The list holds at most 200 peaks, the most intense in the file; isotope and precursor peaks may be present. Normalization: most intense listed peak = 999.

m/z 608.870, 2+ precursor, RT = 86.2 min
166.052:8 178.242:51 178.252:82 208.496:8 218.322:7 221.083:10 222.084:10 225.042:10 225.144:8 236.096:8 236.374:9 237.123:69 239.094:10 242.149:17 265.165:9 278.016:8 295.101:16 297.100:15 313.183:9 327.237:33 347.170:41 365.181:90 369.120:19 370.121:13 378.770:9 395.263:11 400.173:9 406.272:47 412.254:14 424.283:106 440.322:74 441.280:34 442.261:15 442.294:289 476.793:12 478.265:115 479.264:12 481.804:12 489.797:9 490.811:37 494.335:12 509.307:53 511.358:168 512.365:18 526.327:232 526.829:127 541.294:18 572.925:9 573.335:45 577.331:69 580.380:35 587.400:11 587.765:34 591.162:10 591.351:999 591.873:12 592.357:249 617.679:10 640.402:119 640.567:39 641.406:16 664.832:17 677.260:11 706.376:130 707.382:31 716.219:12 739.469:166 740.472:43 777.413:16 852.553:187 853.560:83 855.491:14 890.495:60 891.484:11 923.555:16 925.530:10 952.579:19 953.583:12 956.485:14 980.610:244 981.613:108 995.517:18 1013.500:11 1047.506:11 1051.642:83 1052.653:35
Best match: KVVLAEVIQAF
Certainty: near certain, 99%
Modifications: none
Formula: C58H97N13O15
Explained intensity: 49%
Bond coverage: 8 of 10
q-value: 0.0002
From protein: Protein C10 (C12orf57, Q99622)
Location: 17-27
Taxon: Homo sapiens
Ions assigned:
mz,ion
237.123,y2
242.149,internal-IQ
313.183,internal-IQA
327.237,b3
347.170,y3-H2O
365.181,y3
412.254,internal-VIQA
440.322,b4
478.265,y4
479.264,y4 iso1
481.804,b9-H2O++
490.811,b9++
494.335,b5-NH3
511.358,b5
512.365,b5 iso1
526.327,b10++
526.829,b10++ iso1
577.331,y5
640.402,b6
641.406,b6 iso1
706.376,y6
707.382,y6 iso1
739.469,b7
740.472,b7 iso1
777.413,y7
852.553,b8
853.560,b8 iso1
890.495,y8
980.610,b9
981.613,b9 iso1
1051.642,b10
1052.653,b10 iso1

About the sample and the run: The sample was prepared from Homo sapiens. Conditions of this sample: material: CD34-enriched hematopoietic progenitor cells from mobilized blood; clinical group: benign (no hematological malignancy); extract: HLA class I peptides (W6/32 immunoaffinity); method: nano-LC-MS/MS, Orbitrap Fusion Lumos, CID, positive. The spectra come from peptides that were not subjected to protease digestion. Peptides were fragmented with CID.